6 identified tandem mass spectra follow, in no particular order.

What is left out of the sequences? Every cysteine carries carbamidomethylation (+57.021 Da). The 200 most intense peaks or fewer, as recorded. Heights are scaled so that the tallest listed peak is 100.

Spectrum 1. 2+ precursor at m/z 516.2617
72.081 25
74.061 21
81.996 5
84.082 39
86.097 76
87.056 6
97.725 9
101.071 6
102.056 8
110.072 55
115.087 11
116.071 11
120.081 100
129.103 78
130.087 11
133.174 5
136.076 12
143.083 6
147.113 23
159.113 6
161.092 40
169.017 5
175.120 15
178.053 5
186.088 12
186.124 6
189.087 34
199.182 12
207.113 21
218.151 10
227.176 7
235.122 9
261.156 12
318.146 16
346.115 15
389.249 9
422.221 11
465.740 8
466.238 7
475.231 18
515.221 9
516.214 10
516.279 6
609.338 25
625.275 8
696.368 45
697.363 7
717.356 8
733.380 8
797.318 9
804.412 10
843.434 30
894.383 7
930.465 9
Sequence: TSFSGYKGGK
Match confidence: 99%
Fragment ions:
y1: 147.113
y3: 261.156
y4: 389.249
y6: 609.338
y7: 696.368
y8: 843.434
y8++: 422.221
y9: 930.465
y9++: 465.740
b2: 189.087
y1-H2O: 129.103
y1-NH3: 130.087
y2-H2O: 186.124
b3-H2O: 318.146
a1: 74.061
a2: 161.092
imm K-NH3: 84.082
imm F: 120.081
imm Y: 136.076
y9++ iso1: 466.238

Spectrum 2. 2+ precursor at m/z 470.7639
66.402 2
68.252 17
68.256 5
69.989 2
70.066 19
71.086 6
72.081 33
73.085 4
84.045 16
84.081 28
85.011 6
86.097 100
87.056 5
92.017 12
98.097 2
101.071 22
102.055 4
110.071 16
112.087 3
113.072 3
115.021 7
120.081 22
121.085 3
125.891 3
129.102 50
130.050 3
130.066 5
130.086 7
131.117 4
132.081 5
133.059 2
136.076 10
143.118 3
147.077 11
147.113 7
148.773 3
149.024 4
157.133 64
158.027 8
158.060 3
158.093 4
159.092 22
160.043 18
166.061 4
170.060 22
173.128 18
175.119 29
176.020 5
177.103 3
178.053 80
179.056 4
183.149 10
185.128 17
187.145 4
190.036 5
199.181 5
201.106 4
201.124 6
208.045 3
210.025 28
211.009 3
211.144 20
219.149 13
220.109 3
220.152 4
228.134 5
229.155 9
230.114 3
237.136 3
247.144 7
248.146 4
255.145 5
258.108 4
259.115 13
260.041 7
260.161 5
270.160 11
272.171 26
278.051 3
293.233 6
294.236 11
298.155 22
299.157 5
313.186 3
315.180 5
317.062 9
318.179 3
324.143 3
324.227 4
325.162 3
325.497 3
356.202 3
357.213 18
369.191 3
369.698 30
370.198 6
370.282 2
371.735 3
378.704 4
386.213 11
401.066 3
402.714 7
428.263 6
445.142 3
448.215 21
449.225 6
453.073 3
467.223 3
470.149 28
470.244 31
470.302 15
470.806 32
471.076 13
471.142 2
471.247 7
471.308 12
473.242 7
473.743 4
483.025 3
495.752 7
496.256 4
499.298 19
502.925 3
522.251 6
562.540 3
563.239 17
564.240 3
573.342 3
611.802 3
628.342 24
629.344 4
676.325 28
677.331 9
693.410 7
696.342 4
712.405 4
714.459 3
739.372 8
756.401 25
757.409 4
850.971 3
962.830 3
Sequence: ALQELNPR
Match confidence: 99%
Fragment ions:
y1: 175.119
y2: 272.171
y3: 386.213
y4: 499.298
y5: 628.342
y6: 756.401
y6++: 378.704
b2: 185.128
b3: 313.186
y1-NH3: 158.093
y2-NH3: 255.145
y3-NH3: 369.191
y6-NH3: 739.372
y6-H2O++: 369.698
a2: 157.133
imm P: 70.066
imm E-H2O: 84.045
imm L/I: 86.097
imm N: 87.056
imm Q: 101.071
imm E: 102.055
imm R-NH3: 112.087
y6-H2O++ iso1: 370.198
y5 iso1: 629.344
y6 iso1: 757.409

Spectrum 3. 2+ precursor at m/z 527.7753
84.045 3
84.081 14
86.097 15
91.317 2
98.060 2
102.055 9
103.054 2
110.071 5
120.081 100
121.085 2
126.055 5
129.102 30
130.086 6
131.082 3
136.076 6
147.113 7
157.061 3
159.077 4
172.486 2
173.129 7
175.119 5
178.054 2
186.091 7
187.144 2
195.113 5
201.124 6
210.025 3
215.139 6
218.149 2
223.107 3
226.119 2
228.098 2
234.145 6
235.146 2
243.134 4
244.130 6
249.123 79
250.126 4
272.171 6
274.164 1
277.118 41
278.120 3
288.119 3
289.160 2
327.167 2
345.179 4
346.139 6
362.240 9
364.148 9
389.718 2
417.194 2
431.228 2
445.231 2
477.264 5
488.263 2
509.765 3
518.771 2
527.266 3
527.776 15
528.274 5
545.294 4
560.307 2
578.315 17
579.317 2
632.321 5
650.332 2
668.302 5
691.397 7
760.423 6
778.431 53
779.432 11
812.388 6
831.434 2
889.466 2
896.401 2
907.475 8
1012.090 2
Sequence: FESLTDKSK
Match confidence: 99%
Fragment ions:
y1: 147.113
y2: 234.145
y3: 362.240
y4: 477.264
y5: 578.315
y6: 691.397
y7: 778.431
y7++: 389.718
y8: 907.475
b2: 277.118
b3: 364.148
y1-H2O: 129.102
y1-NH3: 130.086
y5-H2O: 560.307
y7-H2O: 760.423
y8-H2O: 889.466
y8-H2O++: 445.231
b3-H2O: 346.139
a2: 249.123
precursor-H2O++: 518.771
precursor++: 527.776
internal SL-CO: 173.129
internal LT-CO: 187.144
internal SL: 201.124
internal LT: 215.139
internal DK: 244.130
internal TDK-H2O: 327.167
internal TDK: 345.179
imm E-H2O: 84.045
imm K-NH3: 84.081
imm L/I: 86.097
imm E: 102.055
imm F: 120.081
imm F iso1: 121.085
y2 iso1: 235.146
a2 iso1: 250.126
b2 iso1: 278.120
precursor++ iso1: 528.274
y5 iso1: 579.317
y7 iso1: 779.432

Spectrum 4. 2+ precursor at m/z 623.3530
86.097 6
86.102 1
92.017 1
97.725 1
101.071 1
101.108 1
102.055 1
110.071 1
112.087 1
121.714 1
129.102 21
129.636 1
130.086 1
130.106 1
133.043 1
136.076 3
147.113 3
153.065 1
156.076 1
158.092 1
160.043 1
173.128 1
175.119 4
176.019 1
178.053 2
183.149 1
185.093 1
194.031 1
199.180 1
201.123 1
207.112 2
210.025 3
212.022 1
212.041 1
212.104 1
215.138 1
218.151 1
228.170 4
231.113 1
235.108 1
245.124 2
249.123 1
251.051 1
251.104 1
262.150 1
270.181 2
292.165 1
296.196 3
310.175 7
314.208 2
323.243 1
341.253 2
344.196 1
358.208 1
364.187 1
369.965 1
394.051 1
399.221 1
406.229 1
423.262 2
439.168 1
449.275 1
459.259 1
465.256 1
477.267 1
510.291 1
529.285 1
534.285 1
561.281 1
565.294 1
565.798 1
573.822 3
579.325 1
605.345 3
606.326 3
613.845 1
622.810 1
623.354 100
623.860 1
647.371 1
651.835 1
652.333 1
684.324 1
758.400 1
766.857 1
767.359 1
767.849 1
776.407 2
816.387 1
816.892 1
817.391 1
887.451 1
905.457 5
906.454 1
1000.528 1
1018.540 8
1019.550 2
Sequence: VKIEEIQSTAK
Match confidence: 90%
Fragment ions:
y1: 147.113
y2: 218.151
y4: 406.229
y5: 534.285
y6: 647.371
y7: 776.407
y8: 905.457
y9: 1018.540
y10++: 573.822
b2: 228.170
b3: 341.253
y1-H2O: 129.102
y1-NH3: 130.086
y2-NH3: 201.123
y7-H2O: 758.400
y8-H2O: 887.451
y9-H2O: 1000.528
b3-H2O: 323.243
precursor++: 623.354
imm L/I: 86.097
imm Q: 101.071
imm K: 101.108
imm E: 102.055
y1-H2O iso1: 130.106
precursor++ iso1: 623.860
y8 iso1: 906.454
y9 iso1: 1019.550

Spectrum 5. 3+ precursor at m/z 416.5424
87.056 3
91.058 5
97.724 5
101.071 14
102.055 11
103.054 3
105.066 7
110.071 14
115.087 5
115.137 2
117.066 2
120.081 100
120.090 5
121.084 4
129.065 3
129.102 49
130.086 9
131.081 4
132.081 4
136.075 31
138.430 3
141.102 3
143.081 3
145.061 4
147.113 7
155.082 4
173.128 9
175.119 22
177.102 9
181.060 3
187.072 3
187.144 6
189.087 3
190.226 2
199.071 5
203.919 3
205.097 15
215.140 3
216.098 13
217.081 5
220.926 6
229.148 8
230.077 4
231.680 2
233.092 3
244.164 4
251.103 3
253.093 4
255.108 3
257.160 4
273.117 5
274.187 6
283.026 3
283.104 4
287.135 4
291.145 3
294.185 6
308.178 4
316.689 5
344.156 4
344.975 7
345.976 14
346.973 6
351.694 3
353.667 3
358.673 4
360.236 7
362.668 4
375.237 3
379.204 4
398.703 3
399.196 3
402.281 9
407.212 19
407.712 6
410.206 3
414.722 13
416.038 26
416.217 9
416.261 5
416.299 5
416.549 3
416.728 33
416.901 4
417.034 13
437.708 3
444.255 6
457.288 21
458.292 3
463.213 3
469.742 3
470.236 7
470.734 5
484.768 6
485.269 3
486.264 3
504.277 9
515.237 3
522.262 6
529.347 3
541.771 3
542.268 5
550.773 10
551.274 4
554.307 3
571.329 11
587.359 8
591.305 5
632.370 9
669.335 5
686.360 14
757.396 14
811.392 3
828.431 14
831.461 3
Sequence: FGSQAADNPGKR
Match confidence: 99%
Fragment ions:
y1: 175.119
y3: 360.236
y4: 457.288
y4++: 229.148
y5: 571.329
y6: 686.360
y7: 757.396
y7++: 379.204
y8: 828.431
y8++: 414.722
y10++: 522.262
y11++: 550.773
b2: 205.097
y5-NH3: 554.307
y6-NH3: 669.335
y9-H2O++: 469.742
y9-NH3++: 470.236
y11-H2O++: 541.771
y11-NH3++: 542.268
a2: 177.102
internal GSQ-H2O: 255.108
internal GSQ: 273.117
internal SQA: 287.135
internal GSQA: 344.156
imm N: 87.056
imm Q: 101.071
imm F: 120.081
imm F iso1: 121.084
y4 iso1: 458.292
y9-NH3++ iso1: 470.734
y11++ iso1: 551.274

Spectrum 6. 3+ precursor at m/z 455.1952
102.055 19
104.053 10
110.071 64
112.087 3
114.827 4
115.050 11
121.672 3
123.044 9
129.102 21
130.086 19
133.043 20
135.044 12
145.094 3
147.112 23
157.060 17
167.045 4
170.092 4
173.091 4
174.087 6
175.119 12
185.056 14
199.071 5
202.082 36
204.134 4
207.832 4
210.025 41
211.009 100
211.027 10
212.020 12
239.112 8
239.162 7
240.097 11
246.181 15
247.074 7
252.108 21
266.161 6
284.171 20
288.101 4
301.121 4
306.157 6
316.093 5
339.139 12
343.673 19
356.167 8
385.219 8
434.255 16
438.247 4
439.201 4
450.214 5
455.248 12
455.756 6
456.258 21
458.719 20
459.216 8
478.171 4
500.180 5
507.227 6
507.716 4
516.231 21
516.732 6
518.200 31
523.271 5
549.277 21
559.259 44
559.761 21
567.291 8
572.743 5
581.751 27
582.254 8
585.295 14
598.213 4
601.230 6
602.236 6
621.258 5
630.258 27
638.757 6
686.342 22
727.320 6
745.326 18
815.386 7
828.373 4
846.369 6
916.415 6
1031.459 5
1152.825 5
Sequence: SNMDTEHDKMR
Match confidence: 99%
Fragment ions:
y1: 175.119
y2: 306.157
y3: 434.255
y4: 549.277
y5: 686.342
y5++: 343.673
y6: 815.386
y7: 916.415
y7++: 458.719
y8: 1031.459
y8++: 516.231
y9++: 581.751
b2: 202.082
y8-H2O++: 507.227
y8-NH3++: 507.716
y9-H2O++: 572.743
y10-NH3++: 630.258
b2-NH3: 185.056
b3-NH3: 316.093
a2: 174.087
imm E: 102.055
imm M: 104.053
imm H: 110.071
imm R-NH3: 112.087
y7++ iso1: 459.216
y8++ iso1: 516.732
y9++ iso1: 582.254

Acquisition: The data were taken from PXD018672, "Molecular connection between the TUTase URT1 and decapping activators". Material from Arabidopsis thaliana was analysed. Arabidopsis plants expressing tagged URT1 or a mutant form (m1URT1) were used for immunoprecipitation with formaldehyde crosslinking, followed by LC-MS/MS to find URT1 interacting proteins. Tagged-URT1 pull-downs were compared with control pull-downs from Col-0 or GFP-only plants. The digestion used trypsin.